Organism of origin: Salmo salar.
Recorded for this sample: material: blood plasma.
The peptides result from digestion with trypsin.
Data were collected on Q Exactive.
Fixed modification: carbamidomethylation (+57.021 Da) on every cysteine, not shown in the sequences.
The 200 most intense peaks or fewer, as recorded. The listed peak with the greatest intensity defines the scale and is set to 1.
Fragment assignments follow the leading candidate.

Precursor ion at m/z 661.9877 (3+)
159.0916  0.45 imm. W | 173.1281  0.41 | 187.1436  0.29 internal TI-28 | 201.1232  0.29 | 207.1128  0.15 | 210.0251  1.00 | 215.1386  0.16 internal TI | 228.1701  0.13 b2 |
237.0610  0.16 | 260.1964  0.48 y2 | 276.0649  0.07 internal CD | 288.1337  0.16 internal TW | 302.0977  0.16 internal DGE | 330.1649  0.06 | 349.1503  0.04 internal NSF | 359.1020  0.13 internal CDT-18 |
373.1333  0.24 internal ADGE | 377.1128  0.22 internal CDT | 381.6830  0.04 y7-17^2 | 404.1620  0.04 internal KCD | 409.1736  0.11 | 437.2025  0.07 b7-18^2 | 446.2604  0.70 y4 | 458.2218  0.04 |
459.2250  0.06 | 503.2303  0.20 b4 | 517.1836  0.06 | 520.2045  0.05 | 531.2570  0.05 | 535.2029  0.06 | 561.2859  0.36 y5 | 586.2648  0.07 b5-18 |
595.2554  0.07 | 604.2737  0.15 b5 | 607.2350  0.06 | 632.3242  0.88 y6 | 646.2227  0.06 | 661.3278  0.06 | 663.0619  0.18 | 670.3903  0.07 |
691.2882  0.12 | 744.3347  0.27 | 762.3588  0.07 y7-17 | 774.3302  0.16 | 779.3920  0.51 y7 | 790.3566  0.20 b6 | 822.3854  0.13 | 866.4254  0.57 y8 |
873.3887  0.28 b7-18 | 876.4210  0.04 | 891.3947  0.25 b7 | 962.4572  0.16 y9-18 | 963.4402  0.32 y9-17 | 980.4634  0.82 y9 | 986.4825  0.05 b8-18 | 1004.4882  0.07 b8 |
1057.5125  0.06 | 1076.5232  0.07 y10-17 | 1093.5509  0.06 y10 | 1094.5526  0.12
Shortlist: {"VKCDTWTINSFADGEIK": 0.99}
Molecular formula: C87H134N22O29S | Calculated mass: 1982.9408 Da | Backbone bonds with an ion: 12 of 16 | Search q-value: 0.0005 | From protein: Serotransferrin (LOC106599563, A0A1S3R1U4) | Location: 351-367 | Organism: Salmo salar | Precursor neutral mass: 1982.941 Da | Order not fixed by the main ion series: V1-K2, C3-D4, G14-E15, I16-K17
Probably mixed in: SLEAVNIWM(ox)DK (2+, m/z 661.33): b2 (201.1232), b3 (330.1649), y3 (409.1736), y4 (595.2554), y6 (822.3854)